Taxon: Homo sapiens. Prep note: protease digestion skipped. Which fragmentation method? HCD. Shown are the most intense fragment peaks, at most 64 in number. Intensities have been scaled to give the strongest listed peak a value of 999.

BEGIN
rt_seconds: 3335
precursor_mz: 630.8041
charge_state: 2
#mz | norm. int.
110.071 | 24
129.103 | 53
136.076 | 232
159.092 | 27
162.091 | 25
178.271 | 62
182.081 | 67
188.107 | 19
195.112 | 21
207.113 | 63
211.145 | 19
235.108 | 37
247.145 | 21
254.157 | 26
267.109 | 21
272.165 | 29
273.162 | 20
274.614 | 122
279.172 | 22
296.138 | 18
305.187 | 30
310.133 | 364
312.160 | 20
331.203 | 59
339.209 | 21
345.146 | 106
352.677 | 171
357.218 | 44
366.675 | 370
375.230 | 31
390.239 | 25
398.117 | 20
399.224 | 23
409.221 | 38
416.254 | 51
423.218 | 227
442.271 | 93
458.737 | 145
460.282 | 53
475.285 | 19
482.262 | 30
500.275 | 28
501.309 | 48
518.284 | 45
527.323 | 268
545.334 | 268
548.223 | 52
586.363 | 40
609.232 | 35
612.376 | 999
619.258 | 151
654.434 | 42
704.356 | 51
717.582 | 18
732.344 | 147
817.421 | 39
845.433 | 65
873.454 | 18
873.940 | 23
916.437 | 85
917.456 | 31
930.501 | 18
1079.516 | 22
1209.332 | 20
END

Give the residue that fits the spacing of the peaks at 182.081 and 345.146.
The gap amounts to 163.065; the matching residue is tyrosine (Y) at residue mass 163.063.

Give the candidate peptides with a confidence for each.
1. HESGHAIIAYY [0.99]

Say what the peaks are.
| m/z | ion |
|---|---|
| 110.071 | Imm-H |
| 136.076 | Imm-Y |
| 182.081 | y1 |
| 267.109 | b2 |
| 274.614 | b5++ |
| 310.133 | b6++ |
| 345.146 | y2 |
| 366.675 | b7++ |
| 423.218 | b8++ |
| 458.737 | b9++ |
| 548.223 | b5 |
| 619.258 | b6 |
| 732.344 | b7 |
| 845.433 | b8 |

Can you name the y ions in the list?
y1 and y2.

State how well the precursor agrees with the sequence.
m/z (calc) = 630.8040; error = +0.1 ppm.